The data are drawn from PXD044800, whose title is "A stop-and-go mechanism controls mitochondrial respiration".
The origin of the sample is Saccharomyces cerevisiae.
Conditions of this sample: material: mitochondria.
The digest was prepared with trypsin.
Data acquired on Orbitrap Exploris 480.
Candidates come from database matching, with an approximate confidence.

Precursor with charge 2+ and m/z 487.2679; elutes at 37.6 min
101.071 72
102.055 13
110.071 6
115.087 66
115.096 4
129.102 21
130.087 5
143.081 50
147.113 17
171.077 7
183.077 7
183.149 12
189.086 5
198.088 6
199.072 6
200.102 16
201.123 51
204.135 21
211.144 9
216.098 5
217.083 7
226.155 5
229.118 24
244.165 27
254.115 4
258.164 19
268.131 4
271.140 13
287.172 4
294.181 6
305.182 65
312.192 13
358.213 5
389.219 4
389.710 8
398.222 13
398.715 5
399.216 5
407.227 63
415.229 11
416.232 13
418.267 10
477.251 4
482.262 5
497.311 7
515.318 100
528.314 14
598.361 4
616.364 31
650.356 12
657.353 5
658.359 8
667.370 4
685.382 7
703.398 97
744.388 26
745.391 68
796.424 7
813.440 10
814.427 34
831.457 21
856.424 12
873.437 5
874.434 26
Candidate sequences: {"AAQSTPITGK": "99%"}
PTMs: none
Chemical formula: C41H72N12O15
Calculated mass: 972.5240 Da
Precursor error: -2.8 ppm
Share of listed intensity explained: 68%
Backbone bonds with an ion: 8 of 9
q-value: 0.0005
Source protein: ATP synthase subunit beta, mitochondrial (ATP2, P00830)
Residues: 36-45
Taxon: Saccharomyces cerevisiae
Peptide ends: one end was not made by the enzyme
Labelled peaks:
101.071 72 Q immonium
102.055 13 unknown
110.071 6 unknown
115.087 66 a2
115.096 4 unknown
129.102 21 y1-H2O
130.087 5 y1-NH3
143.081 50 b2
147.113 17 y1
171.077 7 int. ST-H2O
183.077 7 unknown
183.149 12 int. PI-CO
189.086 5 int. ST
198.088 6 int. QS-H2O
199.072 6 unknown
200.102 16 int. AQ
201.123 51 unknown
204.135 21 y2
211.144 9 int. PI
216.098 5 int. QS
217.083 7 unknown
226.155 5 unknown
229.118 24 unknown
244.165 27 unknown
254.115 4 b3-NH3
258.164 19 y5^2
268.131 4 unknown
271.140 13 b3
287.172 4 y3-H2O
294.181 6 int. TPI-H2O
305.182 65 y3
312.192 13 int. TPI
358.213 5 unknown
389.219 4 unknown
389.710 8 unknown
398.222 13 unknown
398.715 5 unknown
399.216 5 unknown
407.227 63 y8-H2O^2
415.229 11 unknown
416.232 13 y8^2
418.267 10 y4
477.251 4 unknown
482.262 5 unknown
497.311 7 y5-H2O
515.318 100 y5
528.314 14 unknown
598.361 4 y6-H2O
616.364 31 y6
650.356 12 unknown
657.353 5 unknown
658.359 8 unknown
667.370 4 unknown
685.382 7 y7-H2O
703.398 97 y7
744.388 26 unknown
745.391 68 unknown
796.424 7 unknown
813.440 10 y8-H2O
814.427 34 y8-NH3
831.457 21 y8
856.424 12 unknown
873.437 5 unknown
874.434 26 unknown